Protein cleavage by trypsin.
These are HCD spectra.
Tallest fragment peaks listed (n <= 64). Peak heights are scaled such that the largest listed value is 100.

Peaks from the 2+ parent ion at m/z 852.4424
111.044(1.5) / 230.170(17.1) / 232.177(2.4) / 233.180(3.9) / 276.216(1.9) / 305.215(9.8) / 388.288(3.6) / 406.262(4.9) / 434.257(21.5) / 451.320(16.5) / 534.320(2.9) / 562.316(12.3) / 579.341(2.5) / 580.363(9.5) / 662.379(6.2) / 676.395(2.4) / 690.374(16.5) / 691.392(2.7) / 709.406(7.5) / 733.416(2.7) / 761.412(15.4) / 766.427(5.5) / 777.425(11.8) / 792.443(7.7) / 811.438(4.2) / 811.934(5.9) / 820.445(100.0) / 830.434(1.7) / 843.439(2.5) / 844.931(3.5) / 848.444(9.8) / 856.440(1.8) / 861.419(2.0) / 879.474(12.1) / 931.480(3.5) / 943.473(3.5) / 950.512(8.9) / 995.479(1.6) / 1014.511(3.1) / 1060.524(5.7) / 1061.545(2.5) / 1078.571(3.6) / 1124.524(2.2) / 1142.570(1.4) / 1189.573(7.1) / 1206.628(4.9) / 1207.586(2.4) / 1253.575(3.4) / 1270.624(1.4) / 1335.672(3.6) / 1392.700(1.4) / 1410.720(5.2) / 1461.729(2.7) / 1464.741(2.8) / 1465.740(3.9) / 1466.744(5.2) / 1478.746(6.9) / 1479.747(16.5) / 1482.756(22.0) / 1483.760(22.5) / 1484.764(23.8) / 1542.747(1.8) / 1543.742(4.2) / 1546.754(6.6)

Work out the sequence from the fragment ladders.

Precursor m/z 852.4424, charge 2+, neutral mass 1702.870 Da.

y ladder, read from the C-terminal end, beginning with water plus a proton (19.018):
y1 451.320: +432.302 = K(+304.21)
y2 580.363: +129.043 = E
y3 709.406: +129.043 = E
y4 856.440: +147.034 = M(+15.99)
y5 943.473: +87.033 = S
y6 1014.511: +71.038 = A
y7 1142.570: +128.059 = Q
y8 1270.624: +128.054 = Q
From the end of the y ladder to the whole peptide (MH+): 433.25 = E with the terminal +304.21

In the b series, reading runs from the N-terminus and begins at a proton (1.007):
b1 434.257: +433.250 = E with the terminal +304.21
b2 562.316: +128.059 = Q
b3 690.374: +128.058 = Q
b4 761.412: +71.038 = A
b5 848.444: +87.032 = S
b6 995.479: +147.035 = M(+15.99)
b7 1124.524: +129.045 = E
b8 1253.575: +129.051 = E
From the end of the b ladder to the whole peptide (MH+, less water): 432.29 = K(+304.21)

[+304.2071]-EQQASM[+15.9949]EEK[+304.2071] is the matched peptide, and its calculated mass is 1702.869 Da.

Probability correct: 0.99
Peak identities:
ion	m/z
y1	451.320
y2	580.363
y3	709.406
y4	856.440
y5	943.473
y6	1014.511
y7	1142.570
y8	1270.624
b1	434.257
b2	562.316
b3	690.374
b4	761.412
b5	848.444
b6	995.479
b7	1124.524
b8	1253.575
y3-H2O	691.392
y4-CH4SO	792.443
y5-CH4SO	879.474
y6-CH4SO	950.512
y7-CH4SO	1078.571
y8-CH4SO	1206.628
b5-H2O	830.434
b6-CH4SO	931.480
b7-CH4SO	1060.524
b8-CH4SO	1189.573
a1	406.262
a2	534.320
a3	662.379
a4	733.416
a5	820.445
precursor-H2O 2+	843.439
intact tag	305.215